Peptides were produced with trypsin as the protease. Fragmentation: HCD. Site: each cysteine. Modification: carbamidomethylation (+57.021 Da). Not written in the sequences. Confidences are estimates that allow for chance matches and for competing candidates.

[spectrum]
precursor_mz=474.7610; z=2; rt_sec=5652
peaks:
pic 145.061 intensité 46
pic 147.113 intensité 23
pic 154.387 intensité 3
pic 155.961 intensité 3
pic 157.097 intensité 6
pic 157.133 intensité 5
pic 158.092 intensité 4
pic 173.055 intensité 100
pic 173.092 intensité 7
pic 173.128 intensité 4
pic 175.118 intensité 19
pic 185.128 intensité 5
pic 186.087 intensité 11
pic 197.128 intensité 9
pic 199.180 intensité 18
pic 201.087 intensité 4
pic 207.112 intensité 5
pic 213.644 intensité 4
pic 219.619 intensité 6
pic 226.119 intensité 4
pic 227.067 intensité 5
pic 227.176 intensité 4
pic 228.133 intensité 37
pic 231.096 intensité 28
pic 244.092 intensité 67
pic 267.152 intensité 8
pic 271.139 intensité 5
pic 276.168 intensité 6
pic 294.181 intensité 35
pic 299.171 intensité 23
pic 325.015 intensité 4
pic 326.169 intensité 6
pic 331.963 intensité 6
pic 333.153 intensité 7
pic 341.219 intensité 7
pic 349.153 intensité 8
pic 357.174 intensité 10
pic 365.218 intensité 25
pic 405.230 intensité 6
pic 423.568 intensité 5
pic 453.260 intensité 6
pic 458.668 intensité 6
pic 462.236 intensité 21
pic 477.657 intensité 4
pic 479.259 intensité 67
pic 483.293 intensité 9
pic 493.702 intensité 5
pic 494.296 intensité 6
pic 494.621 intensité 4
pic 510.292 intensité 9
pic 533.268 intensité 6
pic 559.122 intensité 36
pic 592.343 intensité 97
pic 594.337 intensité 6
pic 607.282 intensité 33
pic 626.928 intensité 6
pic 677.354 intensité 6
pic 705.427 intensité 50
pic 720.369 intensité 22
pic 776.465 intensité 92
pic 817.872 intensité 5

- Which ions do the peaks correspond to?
    147.113 y1 +K
  294.181 y2 +F
  365.218 y3 +A
  479.259 y4 +N
  592.343 y5 +I
  705.427 y6 +L
  776.465 y7 +A
  173.055 b1 +[Carbamyl]-E
  244.092 b2 +A
  357.174 b3 +L
  276.168 y2-H2O
  462.236 y4-NH3
  145.061 a1
  157.133 internal AL-CO
  158.092 internal NA-CO
  185.128 internal AL
  186.087 internal NA
  199.180 internal LI-CO
  227.176 internal LI
  228.133 internal IN
  299.171 internal INA
  333.153 internal NAF
  341.219 internal LIN

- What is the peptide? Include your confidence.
  [Carbamyl]-EALINAFK (prob. 99%)

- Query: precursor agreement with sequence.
  Using the theoretical m/z of 474.7611, one obtains an error of -0.2 ppm.